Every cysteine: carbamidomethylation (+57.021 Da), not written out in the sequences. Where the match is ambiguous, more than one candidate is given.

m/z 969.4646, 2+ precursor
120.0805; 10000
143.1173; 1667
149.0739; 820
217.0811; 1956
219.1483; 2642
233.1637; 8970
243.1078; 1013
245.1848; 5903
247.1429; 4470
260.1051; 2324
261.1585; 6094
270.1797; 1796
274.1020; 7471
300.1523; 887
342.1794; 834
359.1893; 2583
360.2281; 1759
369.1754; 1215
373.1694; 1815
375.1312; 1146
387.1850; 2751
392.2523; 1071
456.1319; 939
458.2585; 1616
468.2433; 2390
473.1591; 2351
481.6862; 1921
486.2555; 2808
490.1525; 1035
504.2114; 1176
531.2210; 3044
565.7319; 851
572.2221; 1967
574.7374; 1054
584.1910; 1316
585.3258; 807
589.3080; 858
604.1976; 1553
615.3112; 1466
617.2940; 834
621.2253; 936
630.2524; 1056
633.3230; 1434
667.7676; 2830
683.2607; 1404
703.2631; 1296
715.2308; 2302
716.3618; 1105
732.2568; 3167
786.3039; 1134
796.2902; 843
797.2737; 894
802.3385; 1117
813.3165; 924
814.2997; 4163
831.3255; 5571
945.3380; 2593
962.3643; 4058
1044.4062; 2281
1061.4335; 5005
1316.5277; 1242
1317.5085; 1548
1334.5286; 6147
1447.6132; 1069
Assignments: 245.18: y2; 392.25: y3; 260.11: b2; 375.13: b3; 490.15: b4; 604.20: b5; 732.26: b6; 831.33: b7; 962.36: b8; 1061.43: b9; 1334.53: b12; 1447.61: b13; 715.23: b6-NH3; 813.32: b7-H2O; 814.30: b7-NH3; 945.34: b8-NH3; 1044.41: b9-NH3; 1316.53: b12-H2O; 1317.51: b12-NH3; 217.08: int. SE; 219.15: int. VF-CO; 233.16: int. FL-CO; 243.11: int. NQ; 247.14: int. VF; 261.16: int. FL; 270.18: int. GIV; 274.10: int. SEG; 300.15: int. EGI; 360.23: int. IVF; 373.17: int. VSEG; 387.19: int. SEGI; 473.16: int. QDDN; 120.08: imm F
Leading candidate: MQDDNQVMVSEGIVFLI
ID confidence: probable, 95%
Also possible: none in contention
Elemental formula: C84H136N20O28S2
Theoretical neutral mass: 1936.9274 Da
Explained intensity: 71%
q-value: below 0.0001
Protein match: DNA replication licensing factor MCM3 (Mcm3, P25206)
Residues: 796-812
Species: Mus musculus
Order not shown by the fragments: M1-Q2, S10-G12

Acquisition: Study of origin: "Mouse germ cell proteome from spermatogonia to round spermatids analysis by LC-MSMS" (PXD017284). Taxon: Mus musculus. Sample conditions: material: male germ cells; fraction: fraction 1. Digestion of the proteins employed trypsin. Note that the data were acquired on Q Exactive HF with HCD fragmentation.